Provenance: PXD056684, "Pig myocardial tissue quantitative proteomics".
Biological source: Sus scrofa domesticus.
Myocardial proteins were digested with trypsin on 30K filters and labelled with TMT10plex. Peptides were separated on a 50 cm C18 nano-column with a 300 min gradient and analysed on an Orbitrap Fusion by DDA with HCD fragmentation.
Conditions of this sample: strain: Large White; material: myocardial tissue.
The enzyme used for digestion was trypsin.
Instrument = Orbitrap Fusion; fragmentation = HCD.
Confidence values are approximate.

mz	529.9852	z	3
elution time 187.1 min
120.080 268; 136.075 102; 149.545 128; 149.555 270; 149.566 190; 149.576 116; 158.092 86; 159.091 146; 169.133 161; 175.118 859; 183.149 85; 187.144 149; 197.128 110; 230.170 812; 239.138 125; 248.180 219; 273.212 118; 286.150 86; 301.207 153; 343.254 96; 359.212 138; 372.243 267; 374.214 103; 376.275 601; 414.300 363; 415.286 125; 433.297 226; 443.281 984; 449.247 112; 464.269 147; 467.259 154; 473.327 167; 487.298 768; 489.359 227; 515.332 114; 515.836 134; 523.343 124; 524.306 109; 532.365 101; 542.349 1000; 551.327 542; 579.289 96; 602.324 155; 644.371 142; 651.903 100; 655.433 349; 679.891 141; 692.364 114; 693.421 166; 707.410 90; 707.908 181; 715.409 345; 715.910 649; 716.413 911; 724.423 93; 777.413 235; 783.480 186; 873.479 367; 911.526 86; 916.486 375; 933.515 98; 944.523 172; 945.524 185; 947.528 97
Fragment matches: none made
Possible sequences: none found
Observed mass: 1586.934 Da